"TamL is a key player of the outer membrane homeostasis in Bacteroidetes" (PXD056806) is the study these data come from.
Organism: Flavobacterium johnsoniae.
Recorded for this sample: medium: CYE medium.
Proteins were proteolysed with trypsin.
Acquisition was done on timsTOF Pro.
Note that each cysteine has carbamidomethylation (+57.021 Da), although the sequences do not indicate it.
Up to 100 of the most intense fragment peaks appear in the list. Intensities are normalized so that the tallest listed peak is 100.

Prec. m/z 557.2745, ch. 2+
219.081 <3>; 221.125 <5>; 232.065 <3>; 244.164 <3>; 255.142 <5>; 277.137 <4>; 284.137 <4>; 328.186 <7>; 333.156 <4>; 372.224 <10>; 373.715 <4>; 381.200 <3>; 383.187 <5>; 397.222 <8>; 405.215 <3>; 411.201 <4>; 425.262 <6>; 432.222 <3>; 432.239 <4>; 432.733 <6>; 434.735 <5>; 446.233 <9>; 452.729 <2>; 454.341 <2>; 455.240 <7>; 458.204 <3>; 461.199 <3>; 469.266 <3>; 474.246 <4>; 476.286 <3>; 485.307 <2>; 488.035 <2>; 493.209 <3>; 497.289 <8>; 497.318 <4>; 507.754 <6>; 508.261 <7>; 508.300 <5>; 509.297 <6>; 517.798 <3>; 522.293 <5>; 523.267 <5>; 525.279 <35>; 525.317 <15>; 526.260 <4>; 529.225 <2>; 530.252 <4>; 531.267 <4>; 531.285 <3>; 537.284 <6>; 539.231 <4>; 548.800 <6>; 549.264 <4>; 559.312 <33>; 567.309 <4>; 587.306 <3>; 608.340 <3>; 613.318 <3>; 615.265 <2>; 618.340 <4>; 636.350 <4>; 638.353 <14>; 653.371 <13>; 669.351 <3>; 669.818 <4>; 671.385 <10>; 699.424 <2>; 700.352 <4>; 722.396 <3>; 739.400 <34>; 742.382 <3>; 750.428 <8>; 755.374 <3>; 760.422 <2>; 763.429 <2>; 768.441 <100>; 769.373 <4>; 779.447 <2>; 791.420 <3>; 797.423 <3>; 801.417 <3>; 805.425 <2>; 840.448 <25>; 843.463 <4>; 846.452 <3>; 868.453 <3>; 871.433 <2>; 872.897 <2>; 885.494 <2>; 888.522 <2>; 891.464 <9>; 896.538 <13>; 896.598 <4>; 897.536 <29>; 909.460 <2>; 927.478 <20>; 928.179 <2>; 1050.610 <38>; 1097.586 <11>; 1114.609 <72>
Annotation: 455.24 is y_9-H2O++; 529.23 is b_6-H2O; 567.31 is y_5; 638.35 is y_6; 739.40 is y_7; 840.45 is y_8; 927.48 is y_9
Candidate: DASTTALYGSK
Certainty: good, 90%
Runners-up: n/a
Monoisotopic mass: 1112.5350 Da; Intensity explained: 13%; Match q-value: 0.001; Observed mass: 1112.534 Da; Order not shown by the fragments: D1-A2, L7-K11
Likely co-fragmented peptide: AM[Oxidation]KPWIQPK [z=2] - 219.08 is b_2; 244.16 is y_2; 372.22 is y_3; 485.31 is y_4; 671.39 is y_5; 768.44 is y_6; 896.54 is y_7